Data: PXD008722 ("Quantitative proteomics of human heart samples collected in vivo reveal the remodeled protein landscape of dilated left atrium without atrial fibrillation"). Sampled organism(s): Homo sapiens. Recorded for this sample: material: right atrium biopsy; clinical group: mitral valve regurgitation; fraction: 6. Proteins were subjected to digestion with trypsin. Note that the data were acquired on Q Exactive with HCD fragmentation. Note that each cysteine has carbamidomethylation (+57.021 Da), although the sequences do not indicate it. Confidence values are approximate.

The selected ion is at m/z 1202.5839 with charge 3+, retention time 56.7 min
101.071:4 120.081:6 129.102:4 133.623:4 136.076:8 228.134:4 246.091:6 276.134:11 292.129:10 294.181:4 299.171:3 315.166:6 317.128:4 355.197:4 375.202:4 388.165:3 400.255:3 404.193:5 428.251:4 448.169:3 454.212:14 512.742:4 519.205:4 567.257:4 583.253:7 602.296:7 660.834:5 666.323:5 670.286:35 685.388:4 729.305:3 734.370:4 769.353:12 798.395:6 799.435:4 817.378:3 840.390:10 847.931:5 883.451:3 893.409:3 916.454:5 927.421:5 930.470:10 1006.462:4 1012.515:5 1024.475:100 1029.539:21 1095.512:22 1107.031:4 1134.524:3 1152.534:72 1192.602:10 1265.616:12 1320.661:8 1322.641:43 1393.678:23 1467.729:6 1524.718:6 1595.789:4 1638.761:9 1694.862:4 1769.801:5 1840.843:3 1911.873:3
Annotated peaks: immonium Q 101.07, immonium F 120.08, y1-H2O 129.10, immonium Y 136.08, internal-NL 228.13, internal-NM 246.09, internal-QF 276.13, y4^2 292.13, y2 294.18, internal-QVA 299.17, b3 315.17, internal-AMN 317.13, internal-PSAV 355.20, internal-FQV 375.20, internal-AAMN 388.17, a4 400.26, internal-QFQ 404.19, b4 428.25, internal-AMNM 448.17, y3 454.21, y9^2 512.74, internal-YQFQ 567.26, y4 583.25, b11^2 660.83, y5 670.29, b6 685.39, b12^2 734.37, y6 769.35, b13^2 798.40, b7 799.44, y7 840.39, b14^2 847.93, b15^2 883.45, y8 927.42, b8 930.47, y9-H2O 1006.46, b9-NH3 1012.52, y9 1024.48, b9 1029.54, y10 1095.51, b19^2 1107.03, y11-H2O 1134.52, y11 1152.53, b10 1192.60, y12 1265.62, b11 1320.66, y13 1322.64, y14 1393.68, b12 1467.73, y15 1524.72, b13 1595.79, y16 1638.76, b14 1694.86, y17 1769.80, y18 1840.84, y19 1911.87
Best candidate: ISNLKENMVYQFQVAAMNMAGLGAPSAVSECFK
Confidence in the match: very high
Calculated mass: 3604.7187 Da | Error: +3.1 ppm | Source protein: Myomesin-1 (MYOM1, P52179) | Residues: 998-1030 | Residues the ladder does not order: I1-N3, K5-E6, F32-K33